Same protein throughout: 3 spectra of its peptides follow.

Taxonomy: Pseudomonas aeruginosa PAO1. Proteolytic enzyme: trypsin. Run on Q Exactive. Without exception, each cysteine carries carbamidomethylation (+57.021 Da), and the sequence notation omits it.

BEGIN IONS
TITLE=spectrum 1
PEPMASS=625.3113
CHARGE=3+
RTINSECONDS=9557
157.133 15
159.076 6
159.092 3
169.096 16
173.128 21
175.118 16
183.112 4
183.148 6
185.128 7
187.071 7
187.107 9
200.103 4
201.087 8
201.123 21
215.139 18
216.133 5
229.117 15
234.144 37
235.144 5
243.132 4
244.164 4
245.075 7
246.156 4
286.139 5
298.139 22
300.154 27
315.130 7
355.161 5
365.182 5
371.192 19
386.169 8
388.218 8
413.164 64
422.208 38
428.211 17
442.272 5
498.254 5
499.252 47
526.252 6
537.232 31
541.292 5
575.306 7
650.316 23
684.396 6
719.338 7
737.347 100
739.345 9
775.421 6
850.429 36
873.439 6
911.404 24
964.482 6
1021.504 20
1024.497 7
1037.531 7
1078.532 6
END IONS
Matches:
1. LADAQPAEDLLSLDGMSK | 0.99
Peak labels:
737.347  y7
413.164  int. PAED
499.252  b5
422.208  y4
234.144  y2
850.429  y8
537.232  y5
300.154  b3
911.404  b9
650.316  y6
298.139  int. PAE
173.128  int. LS-28
201.123  int. LS
371.192  b4
169.096  int. PA
157.133  a2
229.117  int. DL
386.169  int. ADAQ
201.087  int. AE
245.075  int. ED
315.130  int. DAQ
187.071  int. AD
719.338  y7-18
1024.497  b10
185.128  b2
526.252  int. PAEDL
159.076  int. AD-28
1078.532  y10
216.133  y2-18
365.182  y3
286.139  int. LDG
200.103  int. AQ
183.112  int. LS-18

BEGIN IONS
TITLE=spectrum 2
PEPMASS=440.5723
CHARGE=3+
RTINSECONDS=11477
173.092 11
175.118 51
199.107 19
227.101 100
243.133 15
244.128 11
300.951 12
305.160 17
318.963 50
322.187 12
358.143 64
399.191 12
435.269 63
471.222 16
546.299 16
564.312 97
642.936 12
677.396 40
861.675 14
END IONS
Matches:
1. TAPEMLIELFR | 0.99
Peak labels:
227.101  int. PE
564.312  y4
358.143  int. PEM
435.269  y3
175.118  y1
677.396  y5
199.107  int. PE-28
305.160  y2-17
546.299  y4-18
471.222  int. PEML
243.133  int. IE
322.187  y2
399.191  b4
173.092  b2

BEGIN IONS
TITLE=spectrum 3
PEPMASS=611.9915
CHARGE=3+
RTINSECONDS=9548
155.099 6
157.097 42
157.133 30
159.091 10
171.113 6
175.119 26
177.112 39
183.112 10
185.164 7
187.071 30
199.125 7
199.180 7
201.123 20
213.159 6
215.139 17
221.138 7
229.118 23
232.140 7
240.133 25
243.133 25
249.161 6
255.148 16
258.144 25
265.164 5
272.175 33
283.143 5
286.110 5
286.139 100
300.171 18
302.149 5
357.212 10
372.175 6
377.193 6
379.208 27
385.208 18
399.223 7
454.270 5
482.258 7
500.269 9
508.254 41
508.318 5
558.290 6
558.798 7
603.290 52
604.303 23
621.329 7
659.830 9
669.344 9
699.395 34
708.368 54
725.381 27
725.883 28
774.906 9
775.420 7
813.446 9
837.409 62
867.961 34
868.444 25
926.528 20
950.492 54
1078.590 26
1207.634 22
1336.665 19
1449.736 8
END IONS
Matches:
1. VGEVIEEKIESIEFGR | 0.99
Peak labels:
286.139  b3
837.409  y7
950.492  y8
708.368  y6
157.097  b2
508.254  y4
187.071  int. GE
725.883  y12^2 13C
379.208  y3
725.381  y12^2
175.119  y1
1078.590  y9
258.144  a3
243.133  int. IE
604.303  y5-17
229.118  int. EV
1207.634  y10
201.123  int. SI
1336.665  y11
385.208  b4
215.139  int. IE-28
357.212  a4
183.112  int. SI-18
659.830  y11-18^2
500.269  int. IEEK
621.329  y5
399.223  int. GEVI
185.164  int. VI-28
232.140  y2
213.159  int. VI
372.175  int. IEE

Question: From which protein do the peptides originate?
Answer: Transcription termination/antitermination protein NusA (nusA, Q9HV54).

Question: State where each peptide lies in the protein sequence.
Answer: VGEVIEEKIESIEFGR (91-106), TAPEMLIELFR (202-212), LADAQPAEDLLSLDGMSK (427-444).

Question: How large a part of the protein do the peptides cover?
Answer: 45 of 493 amino acid residues (9%).